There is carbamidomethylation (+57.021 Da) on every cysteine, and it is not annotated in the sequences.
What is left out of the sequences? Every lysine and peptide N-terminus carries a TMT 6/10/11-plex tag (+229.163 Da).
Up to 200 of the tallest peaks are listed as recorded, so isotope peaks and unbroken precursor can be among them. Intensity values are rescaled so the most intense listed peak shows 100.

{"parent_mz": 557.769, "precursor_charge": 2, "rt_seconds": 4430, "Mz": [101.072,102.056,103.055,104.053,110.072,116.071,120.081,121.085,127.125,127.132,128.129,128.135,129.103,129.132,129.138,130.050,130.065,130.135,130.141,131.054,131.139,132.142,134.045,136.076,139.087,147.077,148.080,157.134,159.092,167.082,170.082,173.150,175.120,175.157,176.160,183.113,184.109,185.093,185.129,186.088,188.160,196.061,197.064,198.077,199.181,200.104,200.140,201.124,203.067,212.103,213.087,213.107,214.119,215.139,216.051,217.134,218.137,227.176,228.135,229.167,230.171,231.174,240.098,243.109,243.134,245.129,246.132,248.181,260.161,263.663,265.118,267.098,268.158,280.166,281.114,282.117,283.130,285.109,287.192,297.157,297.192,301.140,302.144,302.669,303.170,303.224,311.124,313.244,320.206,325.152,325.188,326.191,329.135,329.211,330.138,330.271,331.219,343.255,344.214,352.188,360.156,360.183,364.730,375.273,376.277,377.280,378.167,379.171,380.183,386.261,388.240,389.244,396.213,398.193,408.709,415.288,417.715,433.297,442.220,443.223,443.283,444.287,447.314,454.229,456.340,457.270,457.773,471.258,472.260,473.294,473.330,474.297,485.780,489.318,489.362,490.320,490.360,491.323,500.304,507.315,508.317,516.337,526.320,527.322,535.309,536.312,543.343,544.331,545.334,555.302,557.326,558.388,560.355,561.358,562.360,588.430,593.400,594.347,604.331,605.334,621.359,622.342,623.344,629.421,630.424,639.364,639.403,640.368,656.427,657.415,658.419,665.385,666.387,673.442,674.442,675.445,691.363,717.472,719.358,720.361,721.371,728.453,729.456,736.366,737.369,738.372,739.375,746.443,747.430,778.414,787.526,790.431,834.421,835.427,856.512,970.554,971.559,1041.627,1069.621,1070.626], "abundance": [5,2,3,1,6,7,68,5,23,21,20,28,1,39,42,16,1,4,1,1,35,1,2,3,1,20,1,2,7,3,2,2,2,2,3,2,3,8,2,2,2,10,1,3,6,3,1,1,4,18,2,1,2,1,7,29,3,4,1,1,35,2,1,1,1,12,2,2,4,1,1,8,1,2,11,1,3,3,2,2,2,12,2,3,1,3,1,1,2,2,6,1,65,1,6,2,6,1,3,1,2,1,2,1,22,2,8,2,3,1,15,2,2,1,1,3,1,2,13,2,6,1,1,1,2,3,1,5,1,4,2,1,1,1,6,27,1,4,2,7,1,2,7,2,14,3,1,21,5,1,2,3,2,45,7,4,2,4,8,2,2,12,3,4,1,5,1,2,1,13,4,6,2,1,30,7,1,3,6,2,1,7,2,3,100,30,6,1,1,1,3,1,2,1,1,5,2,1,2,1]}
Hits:
  TGFSDPFD [99%]
Modified residues: only the fixed ones | Intensity explained: 45% | Cleavages seen: 7 of 7 | Neutral mass: 1113.523 Da | Termini: one end was not made by the enzyme | Residues whose order the peaks leave open: none
Marked peaks:
imm. F: 120.08
imm. F M+1: 121.09
reporter: 127.13
reporter: 127.13
reporter: 128.13
reporter: 128.14
reporter: 129.13
reporter: 129.14
reporter: 130.14
reporter: 130.14
reporter: 131.14
reporter M+1: 132.14
y1: 134.05
tag ion: 230.17
tag ion M+1: 231.17
y2: 281.11
y2 M+1: 282.12
a1: 303.22
b1: 331.22
y3-H2O: 360.16
y3: 378.17
y3 M+1: 379.17
b2: 388.24
b2 M+1: 389.24
a3: 507.32
a3 M+1: 508.32
b3: 535.31
b3 M+1: 536.31
a4: 594.35
b4-H2O: 604.33
b4-H2O M+1: 605.33
b4: 622.34
b4 M+1: 623.34
b5-H2O: 719.36
b5-H2O M+1: 720.36
b5: 737.37
b5 M+1: 738.37
b5 M+2: 739.38
b6: 834.42
b6 M+1: 835.43

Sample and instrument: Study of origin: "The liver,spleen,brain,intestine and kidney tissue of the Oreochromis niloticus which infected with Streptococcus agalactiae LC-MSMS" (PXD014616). The sample was prepared from Oreochromis niloticus niloticus. Conditions of this sample: fraction: 5. Protein cleavage by trypsin. Tandem mass spectra were obtained on Q Exactive by means of HCD fragmentation.